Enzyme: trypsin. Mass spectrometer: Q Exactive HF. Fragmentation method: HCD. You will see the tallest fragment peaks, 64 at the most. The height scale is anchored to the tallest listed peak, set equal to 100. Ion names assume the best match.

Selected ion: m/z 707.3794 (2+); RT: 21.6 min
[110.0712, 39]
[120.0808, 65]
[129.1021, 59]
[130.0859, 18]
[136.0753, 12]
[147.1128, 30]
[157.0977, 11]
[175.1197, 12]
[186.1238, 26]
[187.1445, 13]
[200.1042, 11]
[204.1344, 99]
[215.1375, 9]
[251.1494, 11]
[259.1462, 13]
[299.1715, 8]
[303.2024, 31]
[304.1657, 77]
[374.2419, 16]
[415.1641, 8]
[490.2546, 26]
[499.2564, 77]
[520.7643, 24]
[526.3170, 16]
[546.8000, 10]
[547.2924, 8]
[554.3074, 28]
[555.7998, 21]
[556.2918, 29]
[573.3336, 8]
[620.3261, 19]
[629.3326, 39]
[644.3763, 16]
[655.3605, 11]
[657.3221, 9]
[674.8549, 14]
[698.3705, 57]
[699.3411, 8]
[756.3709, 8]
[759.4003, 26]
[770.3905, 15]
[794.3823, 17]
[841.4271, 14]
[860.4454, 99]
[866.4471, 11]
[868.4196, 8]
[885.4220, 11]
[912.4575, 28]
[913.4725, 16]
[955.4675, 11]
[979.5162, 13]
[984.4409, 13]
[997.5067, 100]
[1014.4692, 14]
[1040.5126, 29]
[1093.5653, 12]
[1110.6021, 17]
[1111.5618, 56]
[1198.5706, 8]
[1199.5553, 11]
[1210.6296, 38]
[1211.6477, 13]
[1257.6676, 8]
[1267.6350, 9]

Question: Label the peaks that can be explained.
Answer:
110.0712  imm(H)
120.0808  imm(F)
129.1021  a2
130.0859  y1-17
147.1128  y1
157.0977  b2
186.1238  y2-18
200.1042  int. AQ
204.1344  y2
251.1494  int. LH
299.1715  int. QAV
303.2024  y3
304.1657  b3
374.2419  y4
490.2546  y10-18^2
499.2564  y10^2
520.7643  b10^2
526.3170  a5
546.8000  y11-18^2
547.2924  y11-17^2
554.3074  b5
555.7998  y11^2
573.3336  y6
620.3261  y12-18^2
629.3326  y12^2
644.3763  y7
655.3605  b6
698.3705  precursor-18^2
759.4003  y8
770.3905  b7
841.4271  b8
860.4454  y9
912.4575  b9
997.5067  y10
1040.5126  b10
1093.5653  y11-17
1110.6021  y11
1111.5618  b11
1210.6296  b12
1257.6676  y12
1267.6350  b13

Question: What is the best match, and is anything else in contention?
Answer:
1) GVFLHTDAAQAVGK (99%)